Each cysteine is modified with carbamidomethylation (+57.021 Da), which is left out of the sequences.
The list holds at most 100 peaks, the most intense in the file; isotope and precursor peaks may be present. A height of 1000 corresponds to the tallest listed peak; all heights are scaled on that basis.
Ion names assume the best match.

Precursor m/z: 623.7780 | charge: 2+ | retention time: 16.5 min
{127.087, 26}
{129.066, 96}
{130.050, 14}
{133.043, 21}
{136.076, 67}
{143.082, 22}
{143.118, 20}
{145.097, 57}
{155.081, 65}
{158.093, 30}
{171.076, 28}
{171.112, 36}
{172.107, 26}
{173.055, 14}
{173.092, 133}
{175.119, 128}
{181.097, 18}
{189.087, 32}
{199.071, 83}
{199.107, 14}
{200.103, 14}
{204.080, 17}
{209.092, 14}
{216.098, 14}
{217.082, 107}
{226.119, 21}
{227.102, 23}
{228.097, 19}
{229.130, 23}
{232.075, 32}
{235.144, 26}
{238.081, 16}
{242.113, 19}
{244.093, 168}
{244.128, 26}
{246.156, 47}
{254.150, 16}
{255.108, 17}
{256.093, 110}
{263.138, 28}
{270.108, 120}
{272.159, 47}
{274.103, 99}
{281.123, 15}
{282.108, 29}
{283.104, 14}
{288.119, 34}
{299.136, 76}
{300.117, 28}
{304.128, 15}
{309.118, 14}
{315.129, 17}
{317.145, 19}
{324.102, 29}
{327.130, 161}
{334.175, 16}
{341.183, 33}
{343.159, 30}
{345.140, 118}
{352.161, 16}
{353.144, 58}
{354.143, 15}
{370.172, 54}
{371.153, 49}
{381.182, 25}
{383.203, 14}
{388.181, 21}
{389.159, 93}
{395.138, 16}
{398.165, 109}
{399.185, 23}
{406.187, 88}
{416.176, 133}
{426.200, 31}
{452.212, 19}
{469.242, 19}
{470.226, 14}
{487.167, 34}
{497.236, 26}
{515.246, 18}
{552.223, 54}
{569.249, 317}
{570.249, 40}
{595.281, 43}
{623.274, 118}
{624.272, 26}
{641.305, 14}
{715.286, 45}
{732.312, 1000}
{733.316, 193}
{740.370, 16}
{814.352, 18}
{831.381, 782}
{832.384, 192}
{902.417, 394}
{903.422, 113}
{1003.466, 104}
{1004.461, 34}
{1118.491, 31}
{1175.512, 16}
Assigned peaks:
m/z 175.12: y1 +R
m/z 246.16: y2 +A
m/z 406.19: y3 +C
m/z 569.25: y4 +Y
m/z 732.31: y5 +Y
m/z 831.38: y6 +V
m/z 902.42: y7 +A
m/z 1003.47: y8 +T
m/z 1118.49: y9 +D
m/z 1175.51: y10 +G
m/z 129.07: b2 +AG
m/z 244.09: b3 +D
m/z 345.14: b4 +T
m/z 416.18: b5 +A
m/z 515.25: b6 +V
m/z 158.09: y1-NH3
m/z 229.13: y2-NH3
m/z 389.16: y3-NH3
m/z 552.22: y4-NH3
m/z 715.29: y5-NH3
m/z 814.35: y6-NH3
m/z 327.13: b4-H2O
m/z 398.17: b5-H2O
m/z 497.24: b6-H2O
m/z 216.10: a3
m/z 317.15: a4
m/z 388.18: a5
m/z 143.12: int. AV-CO
m/z 145.10: int. TA-CO
m/z 155.08: int. TA-H2O
m/z 171.11: int. AV
m/z 173.06: int. GD
m/z 173.09: int. TA
m/z 189.09: int. DT-CO
m/z 199.07: int. DT-H2O
m/z 204.08: int. CA-CO
m/z 217.08: int. DT
m/z 232.08: int. CA
m/z 235.14: int. VY-CO
m/z 254.15: int. TAV-H2O
m/z 256.09: int. GDT-H2O
m/z 263.14: int. VY
m/z 270.11: int. DTA-H2O
m/z 272.16: int. TAV
m/z 274.10: int. GDT
m/z 288.12: int. DTA
m/z 324.10: int. YC
m/z 334.18: int. AVY
m/z 395.14: int. YCA
m/z 426.20: int. VYY
m/z 487.17: int. YYC
m/z 133.04: C(cam) immonium
m/z 136.08: Y immonium
m/z 570.25: y4 13C
m/z 733.32: y5 13C
m/z 832.38: y6 13C
m/z 903.42: y7 13C
m/z 1004.46: y8 13C
Suggested sequence: AGDTAVYYCAR
Estimated confidence: high
Modified residues: only the fixed ones
Error: -2.7 ppm
Cleavages seen: 10 of 10
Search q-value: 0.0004
Protein: Immunoglobulin heavy variable 3-13 (IGHV3-13, P01766)
Taxon: Homo sapiens
Order not fixed by the main ion series: none

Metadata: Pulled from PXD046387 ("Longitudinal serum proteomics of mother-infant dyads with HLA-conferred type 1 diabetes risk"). Source species: Homo sapiens. Recorded for this sample: material: serum; clinical group: HLA-conferred type 1 diabetes risk. Enzyme: trypsin. The mass spectrometer used was Q Exactive HF, with HCD as the fragmentation method.